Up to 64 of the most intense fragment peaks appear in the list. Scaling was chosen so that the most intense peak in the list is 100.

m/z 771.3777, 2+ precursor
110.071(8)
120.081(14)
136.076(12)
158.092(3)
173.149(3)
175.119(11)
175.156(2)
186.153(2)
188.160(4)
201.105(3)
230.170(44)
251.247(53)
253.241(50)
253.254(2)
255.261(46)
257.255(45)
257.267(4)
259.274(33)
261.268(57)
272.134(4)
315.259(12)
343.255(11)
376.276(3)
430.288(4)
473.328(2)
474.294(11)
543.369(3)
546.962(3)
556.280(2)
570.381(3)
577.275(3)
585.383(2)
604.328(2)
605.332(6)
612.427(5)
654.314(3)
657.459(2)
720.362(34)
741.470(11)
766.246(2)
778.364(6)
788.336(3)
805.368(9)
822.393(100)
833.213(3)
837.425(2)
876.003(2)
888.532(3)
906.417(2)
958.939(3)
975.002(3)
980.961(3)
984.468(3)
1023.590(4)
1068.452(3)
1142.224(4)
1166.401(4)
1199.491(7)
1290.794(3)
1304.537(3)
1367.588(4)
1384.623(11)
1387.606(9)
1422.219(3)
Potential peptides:
1. [+229.1629]-LMMDPMTGFNR, probability 0.99
Molecular formula: C63[13C]4H109N16[15N]O18S3
Precursor mass error: +0.3 ppm
Matched intensity: 38%
Cleavages seen: 5 of 10
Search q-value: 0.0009
From protein: Heterogeneous nuclear ribonucleoprotein R (MGAL_10B033442, A0A8B6EPK5)
Organism: Mytilus galloprovincialis
Residues the ladder does not order: P5-N10
Annotation: imm. F = 120.08, y1-NH3+ = 158.09, y1+ = 175.12, cleaved tag = 230.17, y2-NH3+ = 272.13, a1+ = 315.26, b1+ = 343.26, b2+ = 474.29, y5-NH3+ = 577.28, b3+ = 605.33, b4+ = 720.36, y7-NH3+ = 805.37, y7+ = 822.39, y9+ = 1068.45, y10+ = 1199.49

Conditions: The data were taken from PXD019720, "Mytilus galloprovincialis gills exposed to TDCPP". The sample comes from Mytilus galloprovincialis. Sample details: run type: fraction series; material: gills; mixed conditions: control, solvent control (acetone) and TDCPP 10 µg/L at 7 and 28 days; extract: high pH reversed-phase peptide fraction; fraction: fraction 7. Digestion protease: trypsin. The spectra were recorded on LTQ Orbitrap Elite.